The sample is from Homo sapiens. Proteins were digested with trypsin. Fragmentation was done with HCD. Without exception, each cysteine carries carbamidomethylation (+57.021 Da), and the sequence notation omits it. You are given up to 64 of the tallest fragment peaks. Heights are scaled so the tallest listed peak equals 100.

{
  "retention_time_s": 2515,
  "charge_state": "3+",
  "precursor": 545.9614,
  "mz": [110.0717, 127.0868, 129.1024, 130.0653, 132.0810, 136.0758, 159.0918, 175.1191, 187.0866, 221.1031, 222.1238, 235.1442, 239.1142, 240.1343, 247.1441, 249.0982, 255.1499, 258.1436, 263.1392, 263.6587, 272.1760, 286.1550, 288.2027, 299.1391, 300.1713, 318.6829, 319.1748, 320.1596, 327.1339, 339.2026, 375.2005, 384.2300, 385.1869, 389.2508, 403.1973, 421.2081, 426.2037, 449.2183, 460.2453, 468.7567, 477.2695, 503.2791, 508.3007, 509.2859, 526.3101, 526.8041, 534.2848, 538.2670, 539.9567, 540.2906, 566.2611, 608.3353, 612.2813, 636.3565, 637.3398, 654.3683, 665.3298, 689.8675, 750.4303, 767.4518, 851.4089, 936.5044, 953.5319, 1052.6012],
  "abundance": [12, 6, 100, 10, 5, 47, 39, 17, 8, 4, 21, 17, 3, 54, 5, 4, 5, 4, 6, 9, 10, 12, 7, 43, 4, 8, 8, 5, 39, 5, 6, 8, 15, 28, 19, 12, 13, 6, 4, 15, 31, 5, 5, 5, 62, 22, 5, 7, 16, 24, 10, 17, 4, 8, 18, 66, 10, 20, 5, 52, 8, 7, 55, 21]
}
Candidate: EKYYVWLQHTLR [99%]
Modifications: none
Chemical formula: C78H114N20O19
Monoisotopic mass: 1634.8569 Da
Share of listed intensity explained: 81%
Source protein: CASP8 and FADD-like apoptosis regulator (CFLAR, O15519)
Position in protein: 461-472
Taxon: Homo sapiens
Order not shown by the fragments: E1-K2
Ions assigned:
* 110.0717 = imm(H)
* 136.0758 = imm(Y)
* 159.0918 = imm(W)
* 175.1191 = y1
* 221.1031 = int(HT-18)
* 235.1442 = int(YV-28)
* 239.1142 = int(HT)
* 240.1343 = b2-18
* 258.1436 = b2
* 263.1392 = int(YV)
* 263.6587 = y4^2
* 272.1760 = int(WL-28)
* 286.1550 = int(VW)
* 288.2027 = y2
* 299.1391 = int(YY-28)
* 300.1713 = int(WL)
* 318.6829 = y5-18^2
* 319.1748 = y5-17^2
* 327.1339 = int(YY)
* 384.2300 = y6^2
* 389.2508 = y3
* 403.1973 = b3-18
* 421.2081 = b3
* 426.2037 = b6-18^2
* 449.2183 = int(YVW)
* 460.2453 = y10^3
* 468.7567 = y7-17^2
* 477.2695 = y7^2
* 508.3007 = y4-18
* 509.2859 = y4-17
* 526.3101 = y4
* 526.8041 = y8^2
* 539.9567 = p-18^3
* 540.2906 = p-18^3 iso1
* 566.2611 = b4-18
* 608.3353 = y9^2
* 612.2813 = int(YYVW)
* 636.3565 = y5-18
* 637.3398 = y5-17
* 654.3683 = y5
* 665.3298 = b5-18
* 689.8675 = y10^2
* 750.4303 = y6-17
* 767.4518 = y6
* 851.4089 = b6-18
* 936.5044 = y7-17
* 953.5319 = y7
* 1052.6012 = y8